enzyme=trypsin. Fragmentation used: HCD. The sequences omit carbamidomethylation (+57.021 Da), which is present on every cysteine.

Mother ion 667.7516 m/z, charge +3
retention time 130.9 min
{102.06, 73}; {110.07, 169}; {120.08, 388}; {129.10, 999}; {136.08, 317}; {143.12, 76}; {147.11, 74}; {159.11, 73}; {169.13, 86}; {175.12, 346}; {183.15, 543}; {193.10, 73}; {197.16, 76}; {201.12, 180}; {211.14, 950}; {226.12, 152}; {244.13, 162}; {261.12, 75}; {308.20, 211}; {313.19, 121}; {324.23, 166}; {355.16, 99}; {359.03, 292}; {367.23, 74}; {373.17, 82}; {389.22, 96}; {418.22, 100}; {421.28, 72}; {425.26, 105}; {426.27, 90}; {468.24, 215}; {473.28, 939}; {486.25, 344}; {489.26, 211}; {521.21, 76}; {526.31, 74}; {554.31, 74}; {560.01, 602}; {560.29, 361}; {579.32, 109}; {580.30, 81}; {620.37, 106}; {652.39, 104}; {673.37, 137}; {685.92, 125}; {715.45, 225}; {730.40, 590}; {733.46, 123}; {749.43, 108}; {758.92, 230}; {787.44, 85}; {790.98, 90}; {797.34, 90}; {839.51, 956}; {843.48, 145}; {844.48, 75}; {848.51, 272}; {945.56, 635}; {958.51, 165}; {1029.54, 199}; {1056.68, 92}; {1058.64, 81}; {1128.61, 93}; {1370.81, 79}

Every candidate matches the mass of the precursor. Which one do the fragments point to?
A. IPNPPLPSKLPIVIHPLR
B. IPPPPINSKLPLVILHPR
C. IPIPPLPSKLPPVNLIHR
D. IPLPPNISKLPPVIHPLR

C

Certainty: firm
Ions assigned:
m/z 110.07: imm H
m/z 175.12: y1
m/z 183.15: a2
m/z 211.14: b2
m/z 308.20: PIP internal
m/z 313.19: PSK internal
m/z 324.23: b3
m/z 421.28: b4
m/z 425.26: y3
m/z 426.27: LPSK internal
m/z 473.28: y8^2+
m/z 560.01: y15^3+
m/z 620.37: PPLPSK internal
m/z 652.39: y5
m/z 685.92: y12^2+
m/z 733.46: y13-H2O^2+
m/z 790.98: y14^2+
m/z 839.51: y15^2+
m/z 848.51: y7
m/z 945.56: y8
m/z 1056.68: b10
m/z 1058.64: y9
m/z 1370.81: y12